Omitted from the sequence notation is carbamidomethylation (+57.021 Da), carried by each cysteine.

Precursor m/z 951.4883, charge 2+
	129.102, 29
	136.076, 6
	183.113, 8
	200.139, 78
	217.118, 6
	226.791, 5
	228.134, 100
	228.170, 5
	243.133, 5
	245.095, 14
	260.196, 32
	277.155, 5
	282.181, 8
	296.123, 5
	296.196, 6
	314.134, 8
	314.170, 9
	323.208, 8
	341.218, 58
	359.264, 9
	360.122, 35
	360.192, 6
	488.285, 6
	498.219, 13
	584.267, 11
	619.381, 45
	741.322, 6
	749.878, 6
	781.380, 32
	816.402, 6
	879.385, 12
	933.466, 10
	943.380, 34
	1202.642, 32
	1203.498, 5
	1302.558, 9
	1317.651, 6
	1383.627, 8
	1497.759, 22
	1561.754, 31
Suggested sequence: NLIPM(ox)DPNGLSDPYVKL
Confidence: 65%
Could also be: NLIP(ox)MDPNGLSDPYVKL 25%
Neutral mass: 1900.962 Da
Peak annotations for the leading candidate: imm Y = 136.08; a_2 = 200.14; b_2 = 228.13; int(VK) = 228.17; int(PM(ox)) = 245.10; y_2 = 260.20; b_3-H2O = 323.21; b_3 = 341.22; y_3 = 359.26; int(PM(ox)D) = 360.12; int(PYV) = 360.19; int(PYVK) = 488.29; int(PNGLSD) = 584.27; y_5 = 619.38; y_14 2+ = 781.38; y_11 = 1202.64; y_14-CH4SO = 1497.76; y_14 = 1561.75

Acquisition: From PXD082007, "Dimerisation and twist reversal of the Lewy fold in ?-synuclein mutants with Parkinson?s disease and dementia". The sample was sourced from Homo sapiens. Sample conditions: material: brain; extract: sarkosyl-insoluble fraction; clinical group: Parkinson's disease; method: label-free LC-MS/MS, Q Exactive Plus. Proteolysis: trypsin. MS2 fragmentation method: HCD.